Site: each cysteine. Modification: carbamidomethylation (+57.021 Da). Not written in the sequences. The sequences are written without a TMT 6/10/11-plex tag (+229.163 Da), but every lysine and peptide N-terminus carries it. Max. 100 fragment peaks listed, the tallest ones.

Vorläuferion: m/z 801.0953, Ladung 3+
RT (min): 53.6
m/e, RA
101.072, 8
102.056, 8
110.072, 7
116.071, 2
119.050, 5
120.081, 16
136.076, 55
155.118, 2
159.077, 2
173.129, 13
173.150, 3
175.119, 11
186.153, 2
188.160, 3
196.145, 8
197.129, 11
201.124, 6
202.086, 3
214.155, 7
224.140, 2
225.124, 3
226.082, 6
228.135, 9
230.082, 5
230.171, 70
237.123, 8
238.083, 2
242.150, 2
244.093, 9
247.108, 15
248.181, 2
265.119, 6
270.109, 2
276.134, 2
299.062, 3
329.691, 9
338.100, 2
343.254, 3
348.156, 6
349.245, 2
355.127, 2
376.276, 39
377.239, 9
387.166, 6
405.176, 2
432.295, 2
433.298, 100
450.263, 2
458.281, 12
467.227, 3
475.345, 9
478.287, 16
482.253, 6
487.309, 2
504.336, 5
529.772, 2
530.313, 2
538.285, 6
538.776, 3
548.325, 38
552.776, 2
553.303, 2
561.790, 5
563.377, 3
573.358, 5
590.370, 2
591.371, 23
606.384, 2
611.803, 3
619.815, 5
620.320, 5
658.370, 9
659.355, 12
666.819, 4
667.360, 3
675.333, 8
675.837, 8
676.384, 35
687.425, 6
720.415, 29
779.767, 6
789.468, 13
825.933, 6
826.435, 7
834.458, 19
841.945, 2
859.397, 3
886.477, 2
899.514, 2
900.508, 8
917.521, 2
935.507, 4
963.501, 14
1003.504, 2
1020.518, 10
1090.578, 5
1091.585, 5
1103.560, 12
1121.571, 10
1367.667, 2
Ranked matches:
#1 FTIENEGTYTVQIQDGK (confidence 0.99)
Mods: only the fixed ones | Theoretical neutral mass: 2400.2579 Da | Precursor mass error: +2.6 ppm | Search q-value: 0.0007 | Source protein: Myomesin 2 (Myom2, Q14BI5) | Position in protein: 1080-1096 | Organism: Mus musculus | Residues the ladder does not order: Y9-V11
Annotated peaks: imm(Q) 101.072, imm(E) 102.056, imm(F) 120.081, imm(Y) 136.076, int(GT) 159.077, int(TV-CO) 173.129, int(TV) 201.124, int(QI-CO) 214.155, int(EN-H2O) 226.082, int(VQ) 228.135, tag ion 230.171, int(TY-CO) 237.123, int(QI) 242.150, int(EN) 244.093, int(TY-H2O) 247.108, int(TY) 265.119, y_4-H2O++ 329.691, a_1 349.245, y_1 376.276, b_1 377.239, y_2 433.298, y_6-H2O++ 450.263, b_2 478.287, y_3-H2O 530.313, y_3 548.325, a_3 563.377, b_3-H2O 573.358, b_3 591.371, y_4-H2O 658.370, y_4-NH3 659.355, y_4 676.384, b_4 720.415, y_5 789.468, b_5 834.458, y_6-H2O 899.514, y_6-NH3 900.508, y_6 917.521, a_6 935.507, b_6 963.501, b_7-NH3 1003.504, b_7 1020.518, b_8-H2O 1103.560, b_8 1121.571, b_10-H2O 1367.667

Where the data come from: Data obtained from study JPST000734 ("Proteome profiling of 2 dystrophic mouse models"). Species: Mus musculus. The sample was digested using trypsin. Run on Q Exactive, fragmented with HCD.